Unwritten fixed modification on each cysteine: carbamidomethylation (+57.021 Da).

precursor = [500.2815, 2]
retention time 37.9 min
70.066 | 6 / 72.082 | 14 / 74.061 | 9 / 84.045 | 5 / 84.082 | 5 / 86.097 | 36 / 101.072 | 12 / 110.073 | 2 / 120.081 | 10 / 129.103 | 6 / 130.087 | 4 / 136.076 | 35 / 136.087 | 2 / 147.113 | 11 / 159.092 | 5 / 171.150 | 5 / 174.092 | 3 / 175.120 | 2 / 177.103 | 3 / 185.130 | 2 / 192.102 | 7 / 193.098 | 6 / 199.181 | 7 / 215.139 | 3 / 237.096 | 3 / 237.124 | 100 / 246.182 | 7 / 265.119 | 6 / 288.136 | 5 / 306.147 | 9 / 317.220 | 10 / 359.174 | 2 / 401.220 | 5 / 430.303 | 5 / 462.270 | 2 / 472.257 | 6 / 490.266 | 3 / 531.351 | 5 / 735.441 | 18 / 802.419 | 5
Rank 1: TYGFTIAVK [99%]
PTMs: none; Calculated mass: 998.5437 Da; Explained intensity: 77%; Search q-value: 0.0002; Observed mass: 998.548 Da; Residues whose order the peaks leave open: T1-Y2, G3-F4
Assigned peaks: 72.08 imm(V) | 74.06 a1 | 84.08 imm(K-NH3) | 86.10 imm(L/I) | 120.08 imm(F) | 129.10 y1-H2O | 130.09 y1-NH3 | 136.08 imm(Y) | 147.11 y1 | 185.13 internal IA | 215.14 internal TI | 237.12 a2 | 246.18 y2 | 265.12 b2 | 288.14 internal GFT-H2O | 306.15 internal GFT | 317.22 y3 | 430.30 y4 | 531.35 y5 | 735.44 y7

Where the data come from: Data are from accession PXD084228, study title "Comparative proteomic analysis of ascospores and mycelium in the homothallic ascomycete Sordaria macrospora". The biological material was derived from Sordaria macrospora. Experimental condition: genotype: wild type; medium: SWG medium. The digest was prepared with trypsin. The instrument was Q Exactive HF, and the fragmentation method was HCD.